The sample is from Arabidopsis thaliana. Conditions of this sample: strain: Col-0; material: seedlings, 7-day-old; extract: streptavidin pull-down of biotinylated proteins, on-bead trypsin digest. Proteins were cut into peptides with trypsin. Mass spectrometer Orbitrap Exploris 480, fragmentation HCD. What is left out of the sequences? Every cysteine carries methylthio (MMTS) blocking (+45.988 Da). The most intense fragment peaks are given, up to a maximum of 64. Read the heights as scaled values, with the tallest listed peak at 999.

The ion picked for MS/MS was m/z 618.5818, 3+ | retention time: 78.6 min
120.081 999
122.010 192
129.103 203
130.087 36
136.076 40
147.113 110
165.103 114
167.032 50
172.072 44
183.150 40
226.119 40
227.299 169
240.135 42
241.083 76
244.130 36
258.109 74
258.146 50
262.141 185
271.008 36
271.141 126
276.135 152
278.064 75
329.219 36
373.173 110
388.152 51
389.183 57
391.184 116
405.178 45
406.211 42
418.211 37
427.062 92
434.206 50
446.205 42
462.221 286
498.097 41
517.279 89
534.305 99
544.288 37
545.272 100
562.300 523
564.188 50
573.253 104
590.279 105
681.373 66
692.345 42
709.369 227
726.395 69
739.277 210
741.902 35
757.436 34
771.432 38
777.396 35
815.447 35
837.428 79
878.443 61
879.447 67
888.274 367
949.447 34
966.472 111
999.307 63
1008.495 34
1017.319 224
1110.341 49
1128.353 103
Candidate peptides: {"KYNGVFQECCQAEDK": "99%"}
Modified residues: only the fixed ones; Chemical formula: C76H116N20O26S4; Monoisotopic mass: 1852.7252 Da; Mass error: -0.9 ppm; Share of listed intensity explained: 79%; Backbone bonds with an ion: 11 of 14; Source protein: Albumin (ALB, P02769); Protein's organism: Bos taurus; Neutral mass: 1852.724 Da; Residues the ladder does not order: K1-N3, G4-V5
Annotated peaks:
m/z 120.08: Imm-F
m/z 129.10: y1-H2O
m/z 130.09: y1-NH3
m/z 136.08: Imm-Y
m/z 147.11: y1
m/z 172.07: int(NG)
m/z 244.13: y2-H2O
m/z 258.11: int(QE)
m/z 262.14: y2
m/z 271.14: int(NGV)
m/z 276.14: int(FQ)
m/z 278.06: int(CQ)
m/z 373.17: y3-H2O
m/z 389.18: b3-NH3
m/z 391.18: y3
m/z 405.18: int(FQE)
m/z 406.21: b3
m/z 418.21: int(NGVF)
m/z 427.06: int(CCQ)
m/z 434.21: int(YNGV)
m/z 446.21: b4-NH3
m/z 462.22: y4
m/z 498.10: int(CCQA)
m/z 534.31: a5
m/z 544.29: b5-H2O
m/z 545.27: b5-NH3
m/z 562.30: b5
m/z 564.19: y9-H2O++
m/z 573.25: y5-NH3
m/z 590.28: y5
m/z 681.37: a6
m/z 692.35: b6-NH3
m/z 709.37: b6
m/z 739.28: y6
m/z 837.43: b7
m/z 888.27: y7
m/z 949.45: b8-NH3
m/z 966.47: b8
m/z 999.31: y8-H2O
m/z 1017.32: y8
m/z 1128.35: y9-NH3